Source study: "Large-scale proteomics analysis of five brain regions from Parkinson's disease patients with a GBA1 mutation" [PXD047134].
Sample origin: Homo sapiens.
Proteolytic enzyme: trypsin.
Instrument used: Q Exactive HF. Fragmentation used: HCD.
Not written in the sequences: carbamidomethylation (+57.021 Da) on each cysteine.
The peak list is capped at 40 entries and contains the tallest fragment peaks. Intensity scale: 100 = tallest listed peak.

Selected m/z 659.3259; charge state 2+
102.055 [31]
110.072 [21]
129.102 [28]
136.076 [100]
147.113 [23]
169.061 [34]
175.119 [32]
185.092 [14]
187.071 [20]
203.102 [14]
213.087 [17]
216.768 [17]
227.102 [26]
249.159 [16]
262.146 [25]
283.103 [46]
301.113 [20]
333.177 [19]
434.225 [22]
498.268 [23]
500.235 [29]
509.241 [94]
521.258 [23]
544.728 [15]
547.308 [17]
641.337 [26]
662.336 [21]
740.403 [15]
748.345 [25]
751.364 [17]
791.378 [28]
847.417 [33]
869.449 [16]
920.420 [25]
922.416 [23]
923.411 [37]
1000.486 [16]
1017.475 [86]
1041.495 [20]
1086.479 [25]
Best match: YLGHVEVEESR (99%)
Modified residues: none
Elemental formula: C57H88N16O20
Calculated monoisotopic mass: 1316.6361 Da
Mass error: +0.9 ppm
Intensity explained: 29%
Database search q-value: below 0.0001
Species: Homo sapiens
Measured neutral mass: 1316.637 Da
Order taken from the database: Y1-L2, G3-H4, E6-E9
Peak annotations:
102.055 [31] "imm. E"
110.072 [21] "imm. H"
129.102 [28] "unassigned"
136.076 [100] "imm. Y"
147.113 [23] "unassigned"
169.061 [34] "unassigned"
175.119 [32] "y1"
185.092 [14] "unassigned"
187.071 [20] "unassigned"
203.102 [14] "unassigned"
213.087 [17] "unassigned"
216.768 [17] "unassigned"
227.102 [26] "unassigned"
249.159 [16] "a2"
262.146 [25] "y2"
283.103 [46] "unassigned"
301.113 [20] "unassigned"
333.177 [19] "unassigned"
434.225 [22] "unassigned"
498.268 [23] "unassigned"
500.235 [29] "unassigned"
509.241 [94] "unassigned"
521.258 [23] "y9^2"
544.728 [15] "unassigned"
547.308 [17] "unassigned"
641.337 [26] "unassigned"
662.336 [21] "unassigned"
740.403 [15] "unassigned"
748.345 [25] "y6"
751.364 [17] "unassigned"
791.378 [28] "unassigned"
847.417 [33] "y7"
869.449 [16] "unassigned"
920.420 [25] "unassigned"
922.416 [23] "unassigned"
923.411 [37] "unassigned"
1000.486 [16] "unassigned"
1017.475 [86] "unassigned"
1041.495 [20] "y9"
1086.479 [25] "unassigned"
Probably co-isolated: EGNPEEDLTADK, 2+, precursor 659.29. Ions: 147.113 (y1), 187.071 (b2), 301.113 (b3), 333.177 (y3), 434.225 (y4), 547.308 (y5), 662.336 (y6), 791.378 (y7), 920.420 (y8), 1017.475 (y9)